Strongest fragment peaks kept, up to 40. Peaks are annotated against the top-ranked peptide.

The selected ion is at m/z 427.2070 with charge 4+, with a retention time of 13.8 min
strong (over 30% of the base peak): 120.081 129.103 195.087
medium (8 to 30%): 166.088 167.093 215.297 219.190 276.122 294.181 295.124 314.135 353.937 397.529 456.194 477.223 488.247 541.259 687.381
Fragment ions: {"y1": 166.088, "y2": 294.181, "y4": 488.247, "b2": 195.087, "b5(2+)": 295.124, "b8(2+)": 456.194, "b10(2+)": 541.259, "b3-H2O": 314.135, "a2": 167.093, "imm F": 120.081}
Shortlist: {"HGHEQQHGLGHGHKF": "99%"}
Theoretical neutral mass: 1704.7982 Da
Precursor error: +0.4 ppm
Backbone bonds with an ion: 7 of 14
Source protein: Kininogen-1 (KNG1, P01042)
Species: Homo sapiens
Observed mass: 1704.799 Da
Residues the ladder does not order: H1-G2, H3-Q5, Q6-G8, L9-G10, G12-H13

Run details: Species: Homo sapiens. The sample: material: blood serum; clinical group: healthy; extract: endogenous peptides (below 10 kDa ultrafiltrate, C18 desalted). Prep note: protease digestion skipped. The spectra were recorded on Q Exactive HF.